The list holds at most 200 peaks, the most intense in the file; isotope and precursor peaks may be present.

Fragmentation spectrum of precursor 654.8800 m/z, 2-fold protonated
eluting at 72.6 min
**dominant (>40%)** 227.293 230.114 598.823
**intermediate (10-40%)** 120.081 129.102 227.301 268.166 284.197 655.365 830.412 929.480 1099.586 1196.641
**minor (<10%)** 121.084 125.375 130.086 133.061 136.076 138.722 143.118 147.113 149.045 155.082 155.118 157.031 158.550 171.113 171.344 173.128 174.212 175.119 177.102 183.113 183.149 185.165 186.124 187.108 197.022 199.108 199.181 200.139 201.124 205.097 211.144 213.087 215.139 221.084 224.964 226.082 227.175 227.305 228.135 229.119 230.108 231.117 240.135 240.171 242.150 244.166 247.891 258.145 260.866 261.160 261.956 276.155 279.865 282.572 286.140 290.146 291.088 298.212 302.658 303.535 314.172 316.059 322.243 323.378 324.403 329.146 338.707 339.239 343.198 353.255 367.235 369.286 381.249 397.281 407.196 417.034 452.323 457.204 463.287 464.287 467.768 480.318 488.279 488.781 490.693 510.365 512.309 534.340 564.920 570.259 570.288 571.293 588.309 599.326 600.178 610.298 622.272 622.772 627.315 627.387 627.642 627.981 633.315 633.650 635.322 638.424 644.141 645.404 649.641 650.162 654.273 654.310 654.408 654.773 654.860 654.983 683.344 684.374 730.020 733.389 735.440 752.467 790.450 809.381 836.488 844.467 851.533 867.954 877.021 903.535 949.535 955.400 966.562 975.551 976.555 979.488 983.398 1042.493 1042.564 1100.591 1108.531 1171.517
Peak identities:
| m/z | ion |
|---|---|
| 133.061 | y1 |
| 230.114 | y2 |
| 343.198 | y3 |
| 171.113 | b2 |
| 284.197 | b3 |
| 397.281 | b4 |
| 510.365 | b5 |
| 638.424 | b6 |
| 752.467 | b7 |
| 851.533 | b8 |
| 966.562 | b9 |
| 213.087 | y2-NH3 |
| 735.440 | b7-NH3 |
| 949.535 | b9-NH3 |
| 143.118 | a2 |
| 369.286 | a4 |
| 231.117 | y2 M+1 |
Suggested sequence: VALILQNVDLPN
Confidence in the match: almost certain, 99%
Modifications: none; Chemical formula: C59H101N15O18; Mass error: +0.4 ppm; Share of listed intensity explained: 18%; Organism: Homo sapiens; Order taken from the database: V1-A2
Probable co-eluting peptide: LPGLVFLYMEK [z=2] - y1 147.113, b2 211.144, b3 268.166, y2 276.155, b4 381.249, y3 407.196, b5 480.318, y4 570.259, b6 627.387, y5 683.344, y6 830.412, b8 903.535, y7 929.480, y8 1042.564, y9 1099.586, y10 1196.641

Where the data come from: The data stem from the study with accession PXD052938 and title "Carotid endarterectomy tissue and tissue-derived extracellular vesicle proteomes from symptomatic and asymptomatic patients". Sample species: Homo sapiens. Protease for the digest: trypsin. Fragmentation by HCD; spectra measured on Orbitrap Exploris 480.